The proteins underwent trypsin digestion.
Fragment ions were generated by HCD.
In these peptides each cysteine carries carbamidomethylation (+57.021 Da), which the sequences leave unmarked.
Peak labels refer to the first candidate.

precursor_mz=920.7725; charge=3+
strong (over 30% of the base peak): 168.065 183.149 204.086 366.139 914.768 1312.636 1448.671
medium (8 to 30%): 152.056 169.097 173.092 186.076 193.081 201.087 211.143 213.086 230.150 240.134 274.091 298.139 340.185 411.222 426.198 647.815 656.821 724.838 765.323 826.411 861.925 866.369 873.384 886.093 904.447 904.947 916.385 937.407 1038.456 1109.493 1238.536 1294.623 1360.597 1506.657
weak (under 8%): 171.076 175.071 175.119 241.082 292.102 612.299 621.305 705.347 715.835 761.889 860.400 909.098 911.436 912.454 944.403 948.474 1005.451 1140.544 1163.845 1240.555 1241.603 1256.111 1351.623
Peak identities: int(PI-CO) 183.149 | parent-H2O+++ 914.768 | b12+ 1312.636 | y14+ 1448.671 | y12+ 1238.536 | int(PI) 211.143 | y8+ 866.369 | b12++ 656.821 | y10+ 1038.456 | int(PIE) 340.185 | y11+ 1109.493 | y14++ 724.838 | b2-H2O+ 240.134 | y9+ 937.407 | int(APIE) 411.222 | b12-H2O++ 647.815 | y7+ 765.323 | b12-H2O+ 1294.623 | int(TA) 173.092 | y2+ 193.081 | int(AE) 201.087 | b16++ 861.925 | b15++ 826.411 | int(PAE) 298.139 | a2+ 230.150 | int(PA) 169.097 | int(PAEQ) 426.198 | b17++ 912.454 | b11-H2O++ 612.299 | b11+ 1241.603 | b14++ 761.889 | b11++ 621.305 | y2-H2O+ 175.071 | y14-H2O++ 715.835 | b13++ 705.347 | b10+ 1140.544 | b23++ 1256.111 | y13+ 1351.623
Interpretation: EKKPAEQAEETAPIEATATKEEEGSS
Chance of being right: 90%
Alternatives: none
Mods: none | Chemical formula: C114H186N30O49 | Calculated mass: 2759.2985 Da | Precursor error: -1.0 ppm | Neutral mass: 2759.296 Da | Order not fixed by the main ion series: E1-E10, K20-E23